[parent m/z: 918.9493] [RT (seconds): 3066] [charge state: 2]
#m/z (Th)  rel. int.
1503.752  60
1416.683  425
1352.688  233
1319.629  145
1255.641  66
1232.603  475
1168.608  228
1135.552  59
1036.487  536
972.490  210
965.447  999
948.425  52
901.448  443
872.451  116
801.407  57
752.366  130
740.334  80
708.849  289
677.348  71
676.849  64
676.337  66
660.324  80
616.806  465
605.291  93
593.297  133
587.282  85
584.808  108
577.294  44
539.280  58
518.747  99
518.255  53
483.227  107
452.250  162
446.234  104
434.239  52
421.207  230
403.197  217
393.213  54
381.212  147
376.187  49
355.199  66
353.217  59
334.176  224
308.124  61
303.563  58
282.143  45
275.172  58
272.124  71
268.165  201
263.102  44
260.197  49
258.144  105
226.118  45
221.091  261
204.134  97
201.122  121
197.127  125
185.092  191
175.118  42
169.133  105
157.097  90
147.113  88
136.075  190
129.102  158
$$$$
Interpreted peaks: 147.113 = y1, 204.134 = y2, 275.172 = y3, 446.234 = y5, 593.297 = y6, 740.334 = y7, 965.447 = y9, 483.227 = y9++, 1036.487 = y10, 518.747 = y10++, 1135.552 = y11, 1232.603 = y12, 616.806 = y12++, 1319.629 = y13, 660.324 = y13++, 1416.683 = y14, 708.849 = y14++, 752.366 = y15++, 221.091 = b2, 334.176 = b3, 421.207 = b4, 518.255 = b5, 605.291 = b6, 801.407 = b8, 872.451 = b9, 129.102 = y1-H2O, 258.144 = y3-NH3, 676.337 = y7-CH4SO, 901.448 = y9-CH4SO, 948.425 = y9-NH3, 972.490 = y10-CH4SO, 1168.608 = y12-CH4SO, 584.808 = y12-CH4SO++, 1255.641 = y13-CH4SO, 1352.688 = y14-CH4SO, 676.849 = y14-CH4SO++, 403.197 = b4-H2O, 587.282 = b6-H2O, 393.213 = a4, 577.294 = a6, 157.097 = internal SP-CO, 169.133 = internal PV-CO, 185.092 = internal SP, 197.127 = internal PV, 201.122 = internal LS, 226.118 = internal PQ, 268.165 = internal PVA, 272.124 = internal SPS, 282.143 = internal PSP, 355.199 = internal GLSP, 381.212 = internal PSPV, 452.250 = internal PSPVA, 136.075 = immonium Y, 677.348 = y14-CH4SO++ 13C
Suggested sequence: YGLSPSPVAPQM[Oxidation]FGNAGK
How sure: 99%
Mods: oxidation on M12
Formula: C82H125N21O25S
Calculated monoisotopic mass: 1835.8876 Da
Intensity explained: 95%
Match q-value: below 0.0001
Protein: Sterol carrier protein 2 (SCP2, P07857)
Location: 150-167
Organism: Bos taurus
Precursor neutral mass: 1835.884 Da
Stretches of unproven order: Y1-G2, P10-Q11, G14-N15

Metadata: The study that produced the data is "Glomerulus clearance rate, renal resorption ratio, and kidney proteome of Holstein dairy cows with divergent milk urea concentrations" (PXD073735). Sample origin: Bos taurus. The sample: strain: German Holstein; material: kidney cortex and medulla; medium: total mixed ration, 15% crude protein. Protein digestion was performed with trypsin. Tandem mass spectra were obtained on Q Exactive HF.